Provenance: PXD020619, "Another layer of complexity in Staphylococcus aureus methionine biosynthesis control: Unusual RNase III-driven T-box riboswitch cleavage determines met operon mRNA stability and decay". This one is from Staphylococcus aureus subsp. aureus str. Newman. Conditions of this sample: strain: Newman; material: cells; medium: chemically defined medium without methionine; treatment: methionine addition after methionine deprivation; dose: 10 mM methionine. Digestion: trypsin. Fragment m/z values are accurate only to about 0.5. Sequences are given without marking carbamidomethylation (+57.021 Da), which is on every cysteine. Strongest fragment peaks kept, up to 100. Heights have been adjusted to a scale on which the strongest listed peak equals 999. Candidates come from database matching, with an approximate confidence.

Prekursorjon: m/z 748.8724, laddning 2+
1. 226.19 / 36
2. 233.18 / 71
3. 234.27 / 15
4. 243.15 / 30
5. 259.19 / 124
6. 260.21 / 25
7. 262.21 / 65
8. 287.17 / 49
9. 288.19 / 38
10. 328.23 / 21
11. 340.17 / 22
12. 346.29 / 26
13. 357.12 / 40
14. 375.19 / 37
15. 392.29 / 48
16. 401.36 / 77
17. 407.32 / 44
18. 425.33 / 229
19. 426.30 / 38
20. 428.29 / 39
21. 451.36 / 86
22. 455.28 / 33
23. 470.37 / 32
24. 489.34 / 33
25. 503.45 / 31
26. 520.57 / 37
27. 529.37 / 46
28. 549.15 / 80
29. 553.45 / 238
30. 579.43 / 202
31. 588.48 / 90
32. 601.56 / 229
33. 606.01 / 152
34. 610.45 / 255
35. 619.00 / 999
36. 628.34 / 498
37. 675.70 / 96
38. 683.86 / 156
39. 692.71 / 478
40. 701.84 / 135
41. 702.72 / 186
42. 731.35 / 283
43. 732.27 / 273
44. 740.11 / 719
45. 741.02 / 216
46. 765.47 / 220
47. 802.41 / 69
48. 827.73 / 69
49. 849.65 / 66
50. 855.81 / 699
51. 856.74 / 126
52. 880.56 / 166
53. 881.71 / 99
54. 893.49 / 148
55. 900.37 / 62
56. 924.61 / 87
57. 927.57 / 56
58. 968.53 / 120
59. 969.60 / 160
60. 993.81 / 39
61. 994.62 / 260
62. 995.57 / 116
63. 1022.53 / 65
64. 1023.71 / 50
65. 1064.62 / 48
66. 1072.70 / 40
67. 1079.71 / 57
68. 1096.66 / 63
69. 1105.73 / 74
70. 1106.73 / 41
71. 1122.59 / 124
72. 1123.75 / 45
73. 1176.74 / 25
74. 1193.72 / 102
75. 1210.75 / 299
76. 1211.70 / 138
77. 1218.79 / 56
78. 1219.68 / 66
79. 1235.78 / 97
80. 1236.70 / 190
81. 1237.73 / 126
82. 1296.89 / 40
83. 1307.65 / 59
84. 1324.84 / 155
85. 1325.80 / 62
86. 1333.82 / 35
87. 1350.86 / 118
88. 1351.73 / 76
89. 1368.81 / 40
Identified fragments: none
Putative IDs: unassigned
Neutral mass: 1495.730 Da